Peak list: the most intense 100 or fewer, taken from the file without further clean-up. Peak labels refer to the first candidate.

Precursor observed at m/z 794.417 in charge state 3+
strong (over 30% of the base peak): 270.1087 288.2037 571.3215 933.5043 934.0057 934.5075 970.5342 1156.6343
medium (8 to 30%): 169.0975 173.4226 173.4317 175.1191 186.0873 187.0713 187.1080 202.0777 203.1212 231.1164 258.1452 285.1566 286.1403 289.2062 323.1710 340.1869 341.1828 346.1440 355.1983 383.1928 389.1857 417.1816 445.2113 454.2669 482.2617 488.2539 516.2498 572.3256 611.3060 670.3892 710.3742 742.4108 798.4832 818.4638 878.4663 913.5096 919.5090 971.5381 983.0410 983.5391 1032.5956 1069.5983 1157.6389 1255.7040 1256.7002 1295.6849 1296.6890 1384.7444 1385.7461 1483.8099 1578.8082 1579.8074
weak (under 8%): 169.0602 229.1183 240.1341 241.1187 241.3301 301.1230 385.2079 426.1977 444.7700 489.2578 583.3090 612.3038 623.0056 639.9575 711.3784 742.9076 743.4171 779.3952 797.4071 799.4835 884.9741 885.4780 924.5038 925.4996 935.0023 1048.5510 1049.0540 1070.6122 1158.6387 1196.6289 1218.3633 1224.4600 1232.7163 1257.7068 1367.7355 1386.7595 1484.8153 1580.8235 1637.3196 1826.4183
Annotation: 175.1191 y1 +R; 288.2037 y2 +I; 571.3215 y5 +PAD; 670.3892 y6 +V; 798.4832 y7 +K; 913.5096 y8 +D; 970.5342 y9 +G; 1069.5983 y10 +V; 1156.6343 y11 +S; 1255.7040 y12 +V; 1384.7444 y13 +E; 1483.8099 y14 +V; 742.4108 y14++; 884.9741 y17++ +GDI; 933.5043 y18++ +P; 983.0410 y19++ +V; 1048.5510 y20++ +M; 187.0713 b2 +AN[Deamidated]; 286.1403 b3 +V; 417.1816 b4 +M; 516.2498 b5 +V; 924.5038 y18-H2O++; 169.0602 b2-H2O; 258.1452 a3; 389.1857 a4; 488.2539 a5; 169.0975 internal PA; 187.1080 internal VS; 203.1212 internal VM-CO; 229.1183 internal DI; 231.1164 internal VM; 270.1087 internal PGD; 346.1440 internal N[Deamidated]VM; 383.1928 internal PGDI; 385.2079 internal GDIV; 445.2113 internal N[Deamidated]VMV; 482.2617 internal PGDIV; 611.3060 internal PGDIVE; 289.2062 y2 iso1; 489.2578 a5 iso1; 572.3256 y5 iso1; 612.3038 internal PGDIVE iso1; 742.9076 y14++ iso1; 799.4835 y7 iso1; 885.4780 y17++ iso1; 934.0057 y18++ iso1; 934.5075 y18++ iso2; 935.0023 y18++ iso3; 971.5381 y9 iso1; 983.5391 y19++ iso1; 1049.0540 y20++ iso1; 1157.6389 y11 iso1; 1158.6387 y11 iso2; 1256.7002 y12 iso1; 1257.7068 y12 iso2; 1385.7461 y13 iso1; 1386.7595 y13 iso2; 1484.8153 y14 iso1
Putative IDs:
  AN[Deamidated]VMVPGDIVEVSVGDKVPADIR	85%
  another sequence or form	15%
Elemental formula: C103H173N27O35S
Monoisotopic mass: 2380.2308 Da
Explained intensity: 72%
Bond coverage: 17 of 22
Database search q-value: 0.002
Protein match: Calcium-transporting ATPase (atp2a1l, A0A1S3NFL1)
Residues: 142-164
Species: Salmo salar
Stretches of unproven order: A1-N2, G7-I9, P19-D21

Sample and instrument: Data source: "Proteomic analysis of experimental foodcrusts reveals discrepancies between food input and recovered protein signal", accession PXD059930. enzyme=trypsin. These are HCD spectra acquired on Orbitrap Fusion.